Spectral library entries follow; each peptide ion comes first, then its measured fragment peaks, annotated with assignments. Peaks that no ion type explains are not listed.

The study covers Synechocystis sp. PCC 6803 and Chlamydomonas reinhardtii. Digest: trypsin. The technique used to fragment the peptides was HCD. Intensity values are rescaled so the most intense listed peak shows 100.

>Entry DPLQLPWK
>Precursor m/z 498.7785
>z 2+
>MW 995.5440
430.244 / 100 (y(3))
185.092 / 56 (a(2))
784.467 / 43 (y(6))
654.360 / 41 (y(5)-NH3)
213.087 / 40 (b(2))
543.328 / 38 (y(4))
284.139 / 37 (int. PW)
671.385 / 30 (y(5))
147.113 / 26 (y(1))
333.192 / 21 (y(2))
183.149 / 18 (int. PL-CO)
441.264 / 18 (y(7)++)
211.144 / 17 (int. PL)
339.202 / 14 (int. PLQ)
256.143 / 13 (int. PW-CO)
326.171 / 12 (b(3))
567.311 / 12 (b(5))
130.086 / 11 (y(1)-NH3)
454.229 / 11 (b(4))
242.149 / 11 (int. LQ)
452.288 / 7 (int. PLQL)
//
Probability: 0.99

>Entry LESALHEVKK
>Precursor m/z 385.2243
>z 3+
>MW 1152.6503
456.269 / 100 (y(8)++)
129.102 / 95 (y(1)-H2O)
215.139 / 75 (a(2))
511.783 / 63 (y(9)-H2O++)
147.112 / 51 (y(1))
275.207 / 47 (y(2))
243.135 / 34 (b(2))
640.378 / 33 (y(5))
377.235 / 29 (y(6)++)
//
Probability: 0.99

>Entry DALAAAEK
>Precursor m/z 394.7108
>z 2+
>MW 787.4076
159.076 / 100 (a(2))
489.266 / 94 (y(5))
602.350 / 52 (y(6))
187.071 / 51 (b(2))
418.230 / 41 (y(4))
347.193 / 28 (y(3))
147.113 / 24 (y(1))
276.155 / 23 (y(2))
258.145 / 22 (y(2)-H2O)
157.133 / 19 (int. AL-CO)
185.128 / 15 (int. AL)
129.102 / 15 (y(1)-H2O)
214.119 / 14 (int. AAA)
143.081 / 13 (int. AA)
343.161 / 11 (int. AAAE)
201.087 / 11 (int. AE)
256.166 / 7 (int. ALA)
327.203 / 6 (int. ALAA)
300.156 / 5 (b(3))
//
Probability: 0.99

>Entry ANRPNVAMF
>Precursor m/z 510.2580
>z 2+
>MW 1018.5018
723.388 / 100 (b(7))
166.086 / 51 (y(1))
695.393 / 47 (a(7))
652.350 / 35 (b(6))
120.081 / 35 (Imm-F)
826.435 / 33 (a(8))
854.432 / 21 (b(8))
297.126 / 18 (y(2))
624.356 / 13 (a(6))
553.283 / 12 (b(5))
342.191 / 10 (b(3))
//
Probability: 0.99